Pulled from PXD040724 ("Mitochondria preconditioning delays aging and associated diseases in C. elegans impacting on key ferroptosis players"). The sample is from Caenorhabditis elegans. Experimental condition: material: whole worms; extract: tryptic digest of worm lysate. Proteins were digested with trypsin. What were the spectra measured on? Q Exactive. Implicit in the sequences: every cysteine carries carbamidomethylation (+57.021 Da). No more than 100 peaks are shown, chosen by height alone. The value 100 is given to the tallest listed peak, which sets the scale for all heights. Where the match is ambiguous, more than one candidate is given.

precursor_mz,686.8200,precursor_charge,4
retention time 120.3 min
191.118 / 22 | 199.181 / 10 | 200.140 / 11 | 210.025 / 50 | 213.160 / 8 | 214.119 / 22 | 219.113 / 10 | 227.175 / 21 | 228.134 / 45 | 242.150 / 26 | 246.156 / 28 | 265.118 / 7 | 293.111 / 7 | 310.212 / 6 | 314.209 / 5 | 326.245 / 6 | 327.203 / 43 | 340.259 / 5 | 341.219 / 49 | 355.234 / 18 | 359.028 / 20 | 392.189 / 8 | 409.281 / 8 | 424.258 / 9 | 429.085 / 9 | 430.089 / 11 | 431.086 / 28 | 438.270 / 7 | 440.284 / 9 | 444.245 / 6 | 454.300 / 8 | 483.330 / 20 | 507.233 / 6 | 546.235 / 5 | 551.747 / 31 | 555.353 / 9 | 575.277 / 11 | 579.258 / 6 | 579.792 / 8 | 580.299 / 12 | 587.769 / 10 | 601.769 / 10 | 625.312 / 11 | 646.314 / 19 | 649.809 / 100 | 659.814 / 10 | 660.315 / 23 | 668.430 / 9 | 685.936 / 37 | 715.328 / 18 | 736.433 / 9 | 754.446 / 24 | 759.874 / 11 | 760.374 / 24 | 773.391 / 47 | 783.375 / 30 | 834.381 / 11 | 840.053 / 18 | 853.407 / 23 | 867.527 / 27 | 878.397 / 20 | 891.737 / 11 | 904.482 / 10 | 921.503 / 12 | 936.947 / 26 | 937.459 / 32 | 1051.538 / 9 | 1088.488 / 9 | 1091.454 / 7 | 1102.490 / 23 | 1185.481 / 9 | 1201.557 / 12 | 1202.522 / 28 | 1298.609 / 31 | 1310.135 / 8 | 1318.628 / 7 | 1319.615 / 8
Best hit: LNQEEMRDWIMPVGFDHAEAEAR - 90%
Mods: none | Calculated mass: 2743.2483 Da | Mass error: +1.0 ppm | From protein: Reticulocalbin-3 (calu-1, G5EBH7) | Residues: 246-268 | Measured neutral mass: 2743.251 Da
Ion assignments:
200.140  a2
228.134  b2
246.156  y2
392.189  y7++
546.235  internal EEMR
551.747  y10++
575.277  y5
601.769  b9++
646.314  y6
649.809  y12++
715.328  y13++
783.375  y7
1102.490  y10
1201.557  y11
1202.522  b9
1298.609  y12